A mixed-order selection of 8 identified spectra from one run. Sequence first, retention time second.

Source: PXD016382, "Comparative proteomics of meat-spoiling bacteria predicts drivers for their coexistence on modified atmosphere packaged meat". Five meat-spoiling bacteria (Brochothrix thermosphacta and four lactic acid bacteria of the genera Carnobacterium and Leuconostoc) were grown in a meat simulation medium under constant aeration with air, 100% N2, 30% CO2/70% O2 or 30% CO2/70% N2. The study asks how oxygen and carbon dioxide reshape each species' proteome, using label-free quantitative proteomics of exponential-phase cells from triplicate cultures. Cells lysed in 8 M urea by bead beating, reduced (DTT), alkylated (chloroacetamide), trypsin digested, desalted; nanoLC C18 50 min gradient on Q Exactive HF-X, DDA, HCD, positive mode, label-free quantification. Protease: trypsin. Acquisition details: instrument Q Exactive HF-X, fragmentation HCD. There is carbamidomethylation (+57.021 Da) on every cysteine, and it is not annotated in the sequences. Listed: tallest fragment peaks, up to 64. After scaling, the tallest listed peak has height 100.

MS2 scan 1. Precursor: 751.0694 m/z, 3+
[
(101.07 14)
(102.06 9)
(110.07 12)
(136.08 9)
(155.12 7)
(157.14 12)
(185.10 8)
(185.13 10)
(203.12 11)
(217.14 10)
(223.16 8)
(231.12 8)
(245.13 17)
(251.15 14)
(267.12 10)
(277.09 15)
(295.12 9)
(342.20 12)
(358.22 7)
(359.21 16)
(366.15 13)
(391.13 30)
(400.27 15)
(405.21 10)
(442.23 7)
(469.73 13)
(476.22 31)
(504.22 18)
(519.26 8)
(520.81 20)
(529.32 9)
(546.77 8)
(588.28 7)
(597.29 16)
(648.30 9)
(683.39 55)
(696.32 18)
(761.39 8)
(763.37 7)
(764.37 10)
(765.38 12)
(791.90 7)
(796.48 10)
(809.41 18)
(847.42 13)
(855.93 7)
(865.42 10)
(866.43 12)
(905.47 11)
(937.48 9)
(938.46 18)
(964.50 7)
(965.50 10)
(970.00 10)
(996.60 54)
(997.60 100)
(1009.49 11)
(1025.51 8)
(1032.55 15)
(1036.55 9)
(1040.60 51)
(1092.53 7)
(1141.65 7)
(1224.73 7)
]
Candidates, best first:
* HLMNEALEATTPFLPADKPR: almost certain
Marked peaks:
  102.06 imm E
  110.07 imm H
  223.16 a2
  251.15 b2
  342.20 y6²⁺
  358.22 internal PFL
  400.27 y3
  405.21 b7²⁺
  469.73 b8²⁺
  520.81 y9²⁺
  546.77 b10-H2O²⁺
  597.29 b11-H2O²⁺
  683.39 y6
  696.32 b6
  796.48 y7
  809.41 b7
  938.46 b8
  1009.49 b9
  1040.60 y9
  1092.53 b10-H2O
  1141.65 y10
Further peaks fit a co-eluting peptide: M[Oxidation]EGGIPSAVIGLPSR, charge 2, m/z 750.41; its peaks: b2 277.09, y3 359.21, b4 391.13, b5 504.22, y5 529.32, y10 996.60
Eluted at 51.1 min

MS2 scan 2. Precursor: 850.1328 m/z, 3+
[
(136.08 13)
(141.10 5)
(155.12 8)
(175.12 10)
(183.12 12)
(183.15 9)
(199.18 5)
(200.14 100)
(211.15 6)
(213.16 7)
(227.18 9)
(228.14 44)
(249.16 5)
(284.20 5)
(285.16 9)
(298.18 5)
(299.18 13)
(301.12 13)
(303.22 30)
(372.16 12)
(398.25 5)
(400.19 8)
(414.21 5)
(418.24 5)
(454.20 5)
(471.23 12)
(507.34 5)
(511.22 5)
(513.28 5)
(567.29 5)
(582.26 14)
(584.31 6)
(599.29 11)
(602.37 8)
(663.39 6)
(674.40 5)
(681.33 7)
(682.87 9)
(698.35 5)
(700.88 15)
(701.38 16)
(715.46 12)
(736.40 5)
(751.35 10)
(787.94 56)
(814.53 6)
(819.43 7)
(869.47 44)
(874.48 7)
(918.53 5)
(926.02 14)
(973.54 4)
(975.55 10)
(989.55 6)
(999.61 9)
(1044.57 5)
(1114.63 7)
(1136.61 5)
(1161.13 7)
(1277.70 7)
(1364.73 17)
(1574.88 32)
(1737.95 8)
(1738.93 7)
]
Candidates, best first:
* NIADNAVIYPISYDNAVLALDKR: almost certain
Marked peaks:
  136.08 imm Y
  175.12 y1
  183.15 internal PI-CO
  200.14 a2
  211.15 internal PI
  213.16 internal VI
  228.14 b2
  284.20 internal AVI
  285.16 internal NAV
  298.18 internal PIS
  299.18 b3
  301.12 internal ADN
  303.22 y2
  372.16 internal ADNA
  398.25 internal NAVI
  400.19 internal DNAV
  414.21 b4
  418.24 y3
  511.22 b5-NH3
  582.26 b6-NH3
  599.29 b6
  602.37 y5
  681.33 b7-NH3
  682.87 y12²⁺
  698.35 b7
  715.46 y6
  787.94 y14²⁺
  814.53 y7
  869.47 y15²⁺
  926.02 y16²⁺
  975.55 y17²⁺
  999.61 y9
  1114.63 y10
  1161.13 y21²⁺
  1277.70 y11
  1364.73 y12
  1574.88 y14
  1737.95 y15
Eluted at 57.6 min

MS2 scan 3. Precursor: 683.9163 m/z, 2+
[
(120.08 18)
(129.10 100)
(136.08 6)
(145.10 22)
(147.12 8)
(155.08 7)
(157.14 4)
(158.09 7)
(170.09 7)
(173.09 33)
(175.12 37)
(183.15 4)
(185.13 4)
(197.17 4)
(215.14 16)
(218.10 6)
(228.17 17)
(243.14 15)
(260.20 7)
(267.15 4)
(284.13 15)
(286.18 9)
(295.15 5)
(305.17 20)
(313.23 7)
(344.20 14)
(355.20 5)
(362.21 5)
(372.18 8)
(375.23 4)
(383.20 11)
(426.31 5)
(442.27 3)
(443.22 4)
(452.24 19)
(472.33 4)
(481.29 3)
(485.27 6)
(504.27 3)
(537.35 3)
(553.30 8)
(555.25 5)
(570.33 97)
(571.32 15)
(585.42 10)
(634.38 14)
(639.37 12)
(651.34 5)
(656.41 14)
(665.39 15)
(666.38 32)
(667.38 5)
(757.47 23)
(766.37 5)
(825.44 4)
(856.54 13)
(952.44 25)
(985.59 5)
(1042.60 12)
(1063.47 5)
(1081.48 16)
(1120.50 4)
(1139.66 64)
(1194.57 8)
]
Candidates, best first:
* VKPGEVGDIAILR: almost certain
Marked peaks:
  158.09 y1-NH3
  175.12 y1
  228.17 b2
  284.13 internal PGE
  383.20 b8-NH3²⁺
  472.33 y4
  555.25 internal PGEVGD
  570.33 y11²⁺
  585.42 y5
  634.38 y12²⁺
  757.47 y7
  856.54 y8
  985.59 y9
  1042.60 y10
  1139.66 y11
Further peaks fit a co-eluting peptide: TALEGEDFEDIK, charge 2, m/z 683.83; its peaks: y1 147.12, b2 173.09, y2 260.20, b3 286.18, y3 375.23, y4 504.27, y5 651.34, y6 766.37, y8 952.44, y9 1081.48, y10 1194.57
Eluted at 45.8 min

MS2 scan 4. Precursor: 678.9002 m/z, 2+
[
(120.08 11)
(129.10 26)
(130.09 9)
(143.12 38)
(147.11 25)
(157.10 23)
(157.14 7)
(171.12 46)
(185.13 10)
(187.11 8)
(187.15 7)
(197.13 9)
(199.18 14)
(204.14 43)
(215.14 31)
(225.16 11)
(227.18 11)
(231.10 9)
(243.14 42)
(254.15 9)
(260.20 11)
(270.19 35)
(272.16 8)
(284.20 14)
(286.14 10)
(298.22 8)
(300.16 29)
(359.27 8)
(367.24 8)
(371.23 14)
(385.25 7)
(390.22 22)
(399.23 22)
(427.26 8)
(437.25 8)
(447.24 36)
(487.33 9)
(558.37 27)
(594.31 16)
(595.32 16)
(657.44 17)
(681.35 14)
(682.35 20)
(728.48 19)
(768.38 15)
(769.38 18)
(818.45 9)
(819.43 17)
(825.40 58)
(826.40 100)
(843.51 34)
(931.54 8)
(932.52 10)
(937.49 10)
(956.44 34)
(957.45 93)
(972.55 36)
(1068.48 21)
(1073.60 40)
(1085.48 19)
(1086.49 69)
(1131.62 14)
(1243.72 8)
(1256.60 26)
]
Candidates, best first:
* LGLTEDAVAQVIK: almost certain
Marked peaks:
  129.10 y1-H2O
  130.09 y1-NH3
  143.12 a2
  147.11 y1
  171.12 b2
  254.15 internal GLT-H2O
  260.20 y2
  272.16 internal GLT
  284.20 b3
  286.14 internal DAV
  359.27 y3
  367.24 b4-H2O
  385.25 b4
  487.33 y4
  558.37 y5
  657.44 y6
  682.35 b7-H2O
  728.48 y7
  843.51 y8
  972.55 y9
  1073.60 y10
  1243.72 y12
Further peaks fit a co-eluting peptide: VGIEMGSSFGWGK, charge 2, m/z 677.83; its peaks: b2 157.10, y2 204.14, b3 270.19, y3 390.22, b4 399.23, y4 447.24, y5 594.31, y6 681.35, y7 768.38, y8 825.40, y9 956.44, y10 1085.48
Eluted at 53.5 min

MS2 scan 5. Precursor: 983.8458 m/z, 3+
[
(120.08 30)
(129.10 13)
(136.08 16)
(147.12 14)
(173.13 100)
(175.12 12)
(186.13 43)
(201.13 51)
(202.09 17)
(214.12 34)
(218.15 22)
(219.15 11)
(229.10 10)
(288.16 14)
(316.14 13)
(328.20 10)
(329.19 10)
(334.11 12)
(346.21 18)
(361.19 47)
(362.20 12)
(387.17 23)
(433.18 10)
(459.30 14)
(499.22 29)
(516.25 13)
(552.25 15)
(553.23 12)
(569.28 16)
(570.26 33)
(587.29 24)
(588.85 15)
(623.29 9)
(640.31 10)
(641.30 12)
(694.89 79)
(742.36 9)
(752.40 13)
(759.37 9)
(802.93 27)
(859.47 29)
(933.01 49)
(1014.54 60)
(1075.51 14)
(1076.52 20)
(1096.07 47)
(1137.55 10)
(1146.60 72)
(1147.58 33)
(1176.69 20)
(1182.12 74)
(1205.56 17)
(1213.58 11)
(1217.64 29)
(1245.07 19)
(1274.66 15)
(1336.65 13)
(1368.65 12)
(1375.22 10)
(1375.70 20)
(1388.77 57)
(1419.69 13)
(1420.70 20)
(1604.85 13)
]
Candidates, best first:
* SLSNNAATYYFITDPDGYRIEVIQAK: highly likely
Marked peaks:
  120.08 imm F
  129.10 y1-H2O
  136.08 imm Y
  147.12 y1
  173.13 a2
  201.13 b2
  202.09 internal SN
  218.15 y2
  229.10 internal NN
  288.16 b3
  328.20 y3-H2O
  329.19 y3-NH3
  346.21 y3
  387.17 internal SNNA
  433.18 internal PDGY
  459.30 y4
  499.22 b5-NH3
  516.25 b5
  569.28 b6-H2O
  570.26 b6-NH3
  587.29 b6
  588.85 y10²⁺
  640.31 b7-H2O
  641.30 b7-NH3
  694.89 y12²⁺
  752.40 y13²⁺
  759.37 b8
  802.93 y14²⁺
  859.47 y15²⁺
  933.01 y16²⁺
  1014.54 y17²⁺
  1075.51 b19²⁺
  1096.07 y18²⁺
  1146.60 y19²⁺
  1176.69 y10
  1182.12 y20²⁺
  1217.64 y21²⁺
  1274.66 y22²⁺
  1388.77 y12
  1604.85 y14
Eluted at 55.8 min

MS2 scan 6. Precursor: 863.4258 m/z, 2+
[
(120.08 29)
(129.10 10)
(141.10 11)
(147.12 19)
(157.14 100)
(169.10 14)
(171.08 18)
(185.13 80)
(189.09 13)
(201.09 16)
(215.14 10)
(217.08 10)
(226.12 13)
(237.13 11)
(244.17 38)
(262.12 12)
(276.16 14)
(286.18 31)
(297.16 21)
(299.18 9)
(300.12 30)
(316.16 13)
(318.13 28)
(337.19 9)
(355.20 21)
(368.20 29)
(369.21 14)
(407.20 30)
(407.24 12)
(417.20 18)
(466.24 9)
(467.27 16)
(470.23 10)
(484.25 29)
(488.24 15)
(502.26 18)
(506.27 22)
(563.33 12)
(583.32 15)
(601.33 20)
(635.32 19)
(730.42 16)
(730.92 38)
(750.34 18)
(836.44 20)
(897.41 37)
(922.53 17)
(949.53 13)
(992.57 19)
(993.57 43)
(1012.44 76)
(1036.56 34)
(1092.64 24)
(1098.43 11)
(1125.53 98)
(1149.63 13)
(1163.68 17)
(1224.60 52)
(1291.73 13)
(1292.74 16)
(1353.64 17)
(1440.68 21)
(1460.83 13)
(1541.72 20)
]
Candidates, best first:
* AITSEVLDFDEVMEK: almost certain
Marked peaks:
  120.08 imm F
  129.10 y1-H2O
  147.12 y1
  157.14 a2
  171.08 internal TS-H2O
  185.13 b2
  189.09 internal TS
  215.14 internal IT
  217.08 internal SE
  276.16 y2
  286.18 b3
  300.12 internal TSE-H2O
  316.16 internal SEV
  318.13 internal TSE
  355.20 b4-H2O
  407.20 y3
  417.20 internal TSEV
  484.25 b5-H2O
  502.26 b5
  506.27 y4
  583.32 b6-H2O
  601.33 b6
  635.32 y5
  750.34 y6
  897.41 y7
  1012.44 y8
  1125.53 y9
  1224.60 y10
  1353.64 y11
  1440.68 y12
  1541.72 y13
Eluted at 57.8 min

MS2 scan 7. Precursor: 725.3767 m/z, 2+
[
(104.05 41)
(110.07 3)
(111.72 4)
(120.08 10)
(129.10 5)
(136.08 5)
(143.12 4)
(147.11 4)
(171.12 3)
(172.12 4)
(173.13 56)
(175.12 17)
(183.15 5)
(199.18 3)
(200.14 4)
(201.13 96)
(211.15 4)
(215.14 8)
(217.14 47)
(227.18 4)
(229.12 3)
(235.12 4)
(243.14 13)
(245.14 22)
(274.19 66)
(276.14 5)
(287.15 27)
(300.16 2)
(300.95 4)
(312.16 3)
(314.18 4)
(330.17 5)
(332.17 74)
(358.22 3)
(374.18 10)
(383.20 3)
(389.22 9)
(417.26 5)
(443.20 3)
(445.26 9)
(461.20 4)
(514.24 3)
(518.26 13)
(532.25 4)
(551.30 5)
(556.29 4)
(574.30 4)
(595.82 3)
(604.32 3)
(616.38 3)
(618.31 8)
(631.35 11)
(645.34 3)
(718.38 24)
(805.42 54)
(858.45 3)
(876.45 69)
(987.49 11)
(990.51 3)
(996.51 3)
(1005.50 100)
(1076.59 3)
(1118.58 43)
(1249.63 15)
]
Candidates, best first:
* SLMIEASSIEDVR: almost certain
Marked peaks:
  104.05 imm M
  173.13 a2
  175.12 y1
  201.13 b2
  215.14 internal IE-CO
  217.14 internal LM-CO
  243.14 internal IE
  245.14 internal LM
  274.19 y2
  314.18 internal IEA
  330.17 internal SIE
  332.17 b3
  358.22 internal LMI
  374.18 internal MIE
  389.22 y3
  518.26 y4
  556.29 b5-H2O
  574.30 b5
  631.35 y5
  645.34 b6
  718.38 y6
  805.42 y7
  858.45 y8-H2O
  876.45 y8
  987.49 y9-H2O
  1005.50 y9
  1118.58 y10
  1249.63 y11
Eluted at 52.1 min

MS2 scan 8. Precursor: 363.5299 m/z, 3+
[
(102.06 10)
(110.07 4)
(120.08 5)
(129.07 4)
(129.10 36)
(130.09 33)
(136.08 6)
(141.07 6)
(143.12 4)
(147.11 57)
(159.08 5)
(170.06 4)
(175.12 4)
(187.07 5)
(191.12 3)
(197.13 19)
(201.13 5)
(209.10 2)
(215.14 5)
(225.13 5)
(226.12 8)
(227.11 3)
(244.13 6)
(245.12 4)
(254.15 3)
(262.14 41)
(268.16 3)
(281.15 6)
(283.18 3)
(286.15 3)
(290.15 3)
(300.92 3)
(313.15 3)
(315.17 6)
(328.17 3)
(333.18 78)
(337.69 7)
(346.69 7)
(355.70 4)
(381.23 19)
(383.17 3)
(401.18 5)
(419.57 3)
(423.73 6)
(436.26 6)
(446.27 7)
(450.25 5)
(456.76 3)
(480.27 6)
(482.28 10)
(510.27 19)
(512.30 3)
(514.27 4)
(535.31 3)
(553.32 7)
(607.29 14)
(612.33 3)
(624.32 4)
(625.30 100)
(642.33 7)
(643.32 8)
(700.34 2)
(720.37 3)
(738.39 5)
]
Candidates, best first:
* ELREDIADK: almost certain
Marked peaks:
  102.06 a1
  129.10 y1-H2O
  130.09 y1-NH3
  147.11 y1
  159.08 internal AD-CO
  187.07 internal AD
  191.12 b3-H2O²⁺
  215.14 a2
  225.13 b2-H2O
  244.13 y2-H2O
  245.12 y2-NH3
  262.14 y2
  281.15 y5²⁺
  286.15 internal RE
  313.15 b5-H2O²⁺
  315.17 y3-H2O
  333.18 y3
  381.23 b3-H2O
  383.17 internal RED-H2O
  401.18 internal RED
  423.73 y7²⁺
  446.27 y4
  480.27 y8²⁺
  510.27 b4-H2O
  514.27 internal LRED
  625.30 b5-H2O
  643.32 b5
  738.39 b6-H2O
Eluted at 28.8 min